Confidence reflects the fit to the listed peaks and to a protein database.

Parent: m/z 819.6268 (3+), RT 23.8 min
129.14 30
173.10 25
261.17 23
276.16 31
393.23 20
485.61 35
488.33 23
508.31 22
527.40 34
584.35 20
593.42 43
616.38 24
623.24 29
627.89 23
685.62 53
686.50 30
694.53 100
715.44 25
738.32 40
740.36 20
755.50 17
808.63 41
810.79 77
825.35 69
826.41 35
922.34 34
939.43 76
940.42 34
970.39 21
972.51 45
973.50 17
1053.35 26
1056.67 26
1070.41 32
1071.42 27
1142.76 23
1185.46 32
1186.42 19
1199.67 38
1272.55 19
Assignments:
393.23 y3 +MSR
508.31 y4 +D
623.24 y5 +D
738.32 y6 +D
825.35 y7 +S
939.43 y8 +N
1070.41 y9 +M
1142.76 y19 2+
740.36 b5
970.39 b7 +DD
485.61 b7 2+
694.53 b11 2+
922.34 y8-NH3
584.35 y10-H2O 2+ or b9-H2O 2+
593.42 y10 2+ or b9 2+
627.89 b10-H2O 2+ or y11-H2O 2+
1053.35 y9-NH3 or b8-H2O
1185.46 y10 or b9
1272.55 y11 or b10
826.41 y7 M+1
940.42 y8 M+1
Proposed peptides:
#1 [+42.0106]-MYHHEDDTNSDMNSDDDMSR - 0.99
Modified residues: acetylation on the N-terminus
Molecular formula: C94H137N29O43S3
Theoretical neutral mass: 2455.8587 Da
Backbone bonds with an ion: 10 of 19
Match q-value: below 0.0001
Protein's organism: Mus musculus
Measured neutral mass: 2455.859 Da
Order not shown by the fragments: Y2-E5, T8-D11, M18-R20

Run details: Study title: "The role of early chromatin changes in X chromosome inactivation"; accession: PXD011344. This one is from Mus musculus. The sample: strain: TX1072 female embryonic stem cell line or derived clone; material: embryonic stem cell nuclear extract; extract: anti-FLAG immunoprecipitation, on-bead digest. The proteins had been digested by trypsin. Fragmentation by HCD; spectra measured on Orbitrap Fusion. Fragment m/z values are accurate only to about 0.5.